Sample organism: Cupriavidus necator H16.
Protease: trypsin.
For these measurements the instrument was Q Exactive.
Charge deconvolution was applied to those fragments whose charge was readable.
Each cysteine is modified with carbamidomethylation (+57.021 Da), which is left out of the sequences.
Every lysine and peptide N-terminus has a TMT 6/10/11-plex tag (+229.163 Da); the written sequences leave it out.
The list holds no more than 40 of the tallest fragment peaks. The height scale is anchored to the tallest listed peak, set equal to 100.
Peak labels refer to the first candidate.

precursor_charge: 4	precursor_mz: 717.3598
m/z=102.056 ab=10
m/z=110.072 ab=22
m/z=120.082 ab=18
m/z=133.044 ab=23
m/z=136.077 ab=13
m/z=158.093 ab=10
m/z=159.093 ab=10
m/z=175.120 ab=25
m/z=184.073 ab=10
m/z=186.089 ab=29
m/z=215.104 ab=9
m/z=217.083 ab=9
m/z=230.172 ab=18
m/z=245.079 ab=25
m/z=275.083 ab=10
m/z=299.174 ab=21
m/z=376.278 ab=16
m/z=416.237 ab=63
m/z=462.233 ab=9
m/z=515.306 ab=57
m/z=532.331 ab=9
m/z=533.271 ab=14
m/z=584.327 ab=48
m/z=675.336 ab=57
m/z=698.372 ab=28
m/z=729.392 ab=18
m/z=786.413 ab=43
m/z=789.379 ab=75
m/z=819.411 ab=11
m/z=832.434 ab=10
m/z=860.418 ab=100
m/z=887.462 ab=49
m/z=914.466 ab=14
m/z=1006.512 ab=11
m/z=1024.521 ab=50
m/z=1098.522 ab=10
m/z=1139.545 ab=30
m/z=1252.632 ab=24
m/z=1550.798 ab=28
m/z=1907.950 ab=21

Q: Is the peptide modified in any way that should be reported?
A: No.

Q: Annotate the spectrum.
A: 175.120 = y1 +R, 462.233 = y4 +ASE, 533.271 = y5 +A, 729.392 = y7 +PV, 786.413 = y8 +G, 887.462 = y9 +T, 1024.521 = y10 +H, 1139.545 = y11 +D, 1252.632 = y12 +L, 1550.798 = y15 +GQL, 1907.950 = y18 +DEL, 416.237 = b2 +AD, 515.306 = b3 +V, 675.336 = b4 +C, 789.379 = b5 +N, 860.418 = b6 +A, 158.093 = y1-NH3, 1006.512 = y10-H2O, 186.089 = internal-NA, 215.104 = internal-DV, 217.083 = internal-SE, 245.079 = internal-DE, 275.083 = internal-CN, 299.174 = internal-LGQ, 102.056 = imm E, 110.072 = imm H, 133.044 = imm C(cam), 230.172 = intact tag

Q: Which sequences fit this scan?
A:
1. ADVCNAVDELGQLLDHTGPVAASER (near certain, 99%)

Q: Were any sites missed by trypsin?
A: No, none.